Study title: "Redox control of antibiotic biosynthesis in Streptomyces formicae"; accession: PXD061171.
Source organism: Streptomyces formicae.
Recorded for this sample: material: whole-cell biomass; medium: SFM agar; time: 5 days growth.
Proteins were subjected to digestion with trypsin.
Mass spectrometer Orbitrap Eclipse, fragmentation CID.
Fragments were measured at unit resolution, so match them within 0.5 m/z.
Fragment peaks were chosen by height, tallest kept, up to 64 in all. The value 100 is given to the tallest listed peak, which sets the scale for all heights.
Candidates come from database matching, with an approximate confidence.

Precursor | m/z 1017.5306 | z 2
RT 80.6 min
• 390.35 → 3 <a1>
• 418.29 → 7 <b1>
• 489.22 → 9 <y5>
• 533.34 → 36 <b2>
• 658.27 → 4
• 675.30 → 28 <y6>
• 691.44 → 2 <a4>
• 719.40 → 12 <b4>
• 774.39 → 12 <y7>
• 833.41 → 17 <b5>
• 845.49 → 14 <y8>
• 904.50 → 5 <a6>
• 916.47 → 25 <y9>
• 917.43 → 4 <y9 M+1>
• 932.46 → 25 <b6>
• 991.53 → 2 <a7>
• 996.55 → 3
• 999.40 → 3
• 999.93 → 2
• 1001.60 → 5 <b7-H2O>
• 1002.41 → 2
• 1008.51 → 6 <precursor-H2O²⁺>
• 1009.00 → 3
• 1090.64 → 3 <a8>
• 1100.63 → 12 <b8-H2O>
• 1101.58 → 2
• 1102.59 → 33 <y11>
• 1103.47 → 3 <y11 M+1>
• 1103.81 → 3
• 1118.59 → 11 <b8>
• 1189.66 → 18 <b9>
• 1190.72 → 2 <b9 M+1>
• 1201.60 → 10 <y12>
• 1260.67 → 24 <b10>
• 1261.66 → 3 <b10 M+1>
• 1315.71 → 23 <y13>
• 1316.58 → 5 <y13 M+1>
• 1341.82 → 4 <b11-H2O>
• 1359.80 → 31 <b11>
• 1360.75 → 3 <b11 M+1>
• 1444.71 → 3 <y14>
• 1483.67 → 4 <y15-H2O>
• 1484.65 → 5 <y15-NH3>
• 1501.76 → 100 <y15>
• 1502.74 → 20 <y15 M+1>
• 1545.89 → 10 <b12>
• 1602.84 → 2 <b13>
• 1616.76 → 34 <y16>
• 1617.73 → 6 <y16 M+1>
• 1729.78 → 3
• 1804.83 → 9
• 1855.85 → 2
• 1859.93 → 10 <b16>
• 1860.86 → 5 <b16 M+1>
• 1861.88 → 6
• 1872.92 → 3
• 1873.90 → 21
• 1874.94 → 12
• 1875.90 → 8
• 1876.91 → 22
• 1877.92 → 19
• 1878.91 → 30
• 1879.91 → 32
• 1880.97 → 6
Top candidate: [TMTpro]-LDGENVSVAAVWGGAER
Probability: 99%
PTMs: a TMTpro tag on the N-terminus | Molecular formula: C82[13C]7H141N23[15N]2O29 | Theoretical neutral mass: 2033.0503 Da | Precursor error: -1.8 ppm | Bond coverage: 13 of 16 | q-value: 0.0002 | Source protein: Alpha-glucosides-binding periplasmic protein AglE (KY5_3136, A0A291Q9P4) | Observed mass: 2033.047 Da | Stretches of unproven order: S7-V8, G14-E16